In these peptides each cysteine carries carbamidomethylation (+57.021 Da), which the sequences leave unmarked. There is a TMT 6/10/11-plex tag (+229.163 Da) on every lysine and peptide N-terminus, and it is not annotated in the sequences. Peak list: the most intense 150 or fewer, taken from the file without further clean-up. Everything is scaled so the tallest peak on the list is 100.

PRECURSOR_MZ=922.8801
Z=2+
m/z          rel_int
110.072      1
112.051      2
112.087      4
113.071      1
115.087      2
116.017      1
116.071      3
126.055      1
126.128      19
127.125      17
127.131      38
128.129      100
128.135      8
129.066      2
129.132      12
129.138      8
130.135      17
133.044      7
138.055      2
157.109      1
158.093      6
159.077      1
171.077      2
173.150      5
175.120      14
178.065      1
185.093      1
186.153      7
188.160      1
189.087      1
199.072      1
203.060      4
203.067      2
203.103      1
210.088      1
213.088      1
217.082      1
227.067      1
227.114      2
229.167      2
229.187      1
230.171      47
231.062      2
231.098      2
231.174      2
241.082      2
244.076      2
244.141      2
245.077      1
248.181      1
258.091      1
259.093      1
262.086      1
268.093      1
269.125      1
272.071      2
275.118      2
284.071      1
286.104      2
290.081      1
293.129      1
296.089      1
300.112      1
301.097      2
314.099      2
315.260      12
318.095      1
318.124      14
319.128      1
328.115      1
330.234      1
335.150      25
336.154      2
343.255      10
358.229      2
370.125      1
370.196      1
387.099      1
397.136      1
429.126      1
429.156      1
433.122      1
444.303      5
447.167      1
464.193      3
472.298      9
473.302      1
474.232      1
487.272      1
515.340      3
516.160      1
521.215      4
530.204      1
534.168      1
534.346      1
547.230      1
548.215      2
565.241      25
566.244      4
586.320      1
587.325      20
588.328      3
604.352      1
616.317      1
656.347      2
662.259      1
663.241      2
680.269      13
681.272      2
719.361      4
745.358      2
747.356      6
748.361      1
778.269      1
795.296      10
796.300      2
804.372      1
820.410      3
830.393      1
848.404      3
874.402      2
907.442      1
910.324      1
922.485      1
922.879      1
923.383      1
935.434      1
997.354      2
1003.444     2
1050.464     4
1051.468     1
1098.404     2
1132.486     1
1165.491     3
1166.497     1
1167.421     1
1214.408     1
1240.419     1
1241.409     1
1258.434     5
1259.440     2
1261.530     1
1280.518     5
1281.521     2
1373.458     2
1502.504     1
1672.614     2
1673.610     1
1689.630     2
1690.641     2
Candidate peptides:
1. LEN(+0.98)CTSDDDTECR: very high
Formula: C67[13C]4H114N19[15N]O33S2 | Error: +2.9 ppm | Cleavages seen: 12 of 12 | Source protein: Receptor-type tyrosine-protein phosphatase eta (Ptprj, Q64455) | Protein's organism: Mus musculus | Order taken from the database: none
Assignments:
128.129 tag reporter
230.171 whole tag
127.131 tag reporter
335.150 y2
565.241 y4
587.325 b3
126.128 tag reporter
130.135 tag reporter
127.125 tag reporter
175.120 y1
318.124 y2-NH3
680.269 y5
129.132 tag reporter
315.260 a1
343.255 b1
795.296 y6
472.298 b2
128.135 tag reporter
129.138 tag reporter
133.044 C(cam) immonium
158.093 y1-NH3
747.356 b4
1258.434 y10
1280.518 b9
444.303 a2
1050.464 b7
719.361 a4
112.087 R-NH3 immonium
566.244 y4 M+1
848.404 b5
1165.491 b8
588.328 b3 M+1
820.410 a5
464.193 y3
681.272 y5 M+1
231.174 whole tag M+1
231.062 internal DD
1373.458 y11
796.300 y6 M+1
244.076 internal CT-H2O
997.354 y8
272.071 internal EC-H2O
548.215 y4-NH3
1259.440 y10 M+1
663.241 y5-NH3
171.077 internal TS-H2O
231.098 internal TE
203.067 internal SD
336.154 y2 M+1
1281.521 b9 M+1
1098.404 y9
199.072 internal DT-H2O
748.361 b4 M+1
189.087 internal TS
830.393 b5-H2O
447.167 y3-NH3
1241.409 y10-NH3
213.088 internal TE-H2O
262.086 internal CT
910.324 y7
935.434 b6
433.122 internal SDDD
778.269 y6-NH3
217.082 internal DT
318.095 internal SDD
907.442 a6
547.230 y4-H2O
1051.468 b7 M+1
1502.504 y12
203.103 internal TE-CO
157.109 y1-H2O
1166.497 b8 M+1
473.302 b2 M+1
1240.419 y10-H2O
245.077 internal EN(+0.98)
290.081 internal EC
923.383 precursor^2+ M+1
227.067 internal EN(+0.98)-H2O
662.259 y5-H2O
922.879 precursor^2+
319.128 y2-NH3 M+1

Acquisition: Sample from Mus musculus. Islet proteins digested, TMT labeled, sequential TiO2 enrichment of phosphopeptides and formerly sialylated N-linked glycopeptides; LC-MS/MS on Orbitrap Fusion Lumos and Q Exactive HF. Experimental condition: strain: C57BL/6J; material: pancreatic islets.